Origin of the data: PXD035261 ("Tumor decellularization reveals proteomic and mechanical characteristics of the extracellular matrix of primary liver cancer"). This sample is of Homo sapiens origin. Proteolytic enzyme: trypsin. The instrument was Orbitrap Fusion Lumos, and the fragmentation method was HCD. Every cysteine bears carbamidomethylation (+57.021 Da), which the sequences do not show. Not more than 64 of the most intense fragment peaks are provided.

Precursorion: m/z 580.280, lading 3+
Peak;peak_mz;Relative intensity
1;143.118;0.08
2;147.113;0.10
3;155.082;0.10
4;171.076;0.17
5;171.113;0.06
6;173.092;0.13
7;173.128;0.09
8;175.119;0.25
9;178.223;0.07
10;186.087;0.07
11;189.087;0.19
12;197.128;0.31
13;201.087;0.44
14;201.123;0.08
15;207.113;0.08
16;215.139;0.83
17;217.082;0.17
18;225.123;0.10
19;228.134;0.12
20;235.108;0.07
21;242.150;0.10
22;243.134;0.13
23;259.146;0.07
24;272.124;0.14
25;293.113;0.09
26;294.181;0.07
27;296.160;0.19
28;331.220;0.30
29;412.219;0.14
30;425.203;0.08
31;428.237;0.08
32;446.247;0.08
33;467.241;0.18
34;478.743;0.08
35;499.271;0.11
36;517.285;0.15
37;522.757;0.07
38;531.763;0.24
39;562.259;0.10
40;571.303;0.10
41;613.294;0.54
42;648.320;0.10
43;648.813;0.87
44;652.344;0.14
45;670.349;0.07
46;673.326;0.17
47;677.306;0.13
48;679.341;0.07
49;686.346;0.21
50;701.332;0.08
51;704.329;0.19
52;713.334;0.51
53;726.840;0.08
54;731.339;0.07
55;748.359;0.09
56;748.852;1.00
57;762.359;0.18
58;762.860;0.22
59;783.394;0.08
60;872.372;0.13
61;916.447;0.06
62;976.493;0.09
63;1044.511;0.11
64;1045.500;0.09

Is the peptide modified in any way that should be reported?
Yes - deamidation on N13.

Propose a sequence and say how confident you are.
EIAEAYETLSDAN[Deamidated]RR, almost certain

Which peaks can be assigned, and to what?
y1: 175.119
y2: 331.220
y3: 446.247
y4: 517.285
y4^2+: 259.146
y8^2+: 467.241
y9^2+: 531.763
y10^2+: 613.294
y11^2+: 648.813
y12^2+: 713.334
y13^2+: 748.852
b2: 243.134
y3-18: 428.237
y4-18: 499.271
y6-18: 701.332
y8-17: 916.447
y9-18: 1044.511
y9-17: 1045.500
y9-18^2+: 522.757
y12-18^2+: 704.329
b2-18: 225.123
b3-18: 296.160
b4-18: 425.203
a2: 215.139
internal AE-28: 173.092
internal LS-28: 173.128
internal AE: 201.087
internal LS: 201.123
internal AY-28: 207.113
internal AY: 235.108
internal AEA: 272.124
internal YE: 293.113

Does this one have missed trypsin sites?
1 in total, after R14.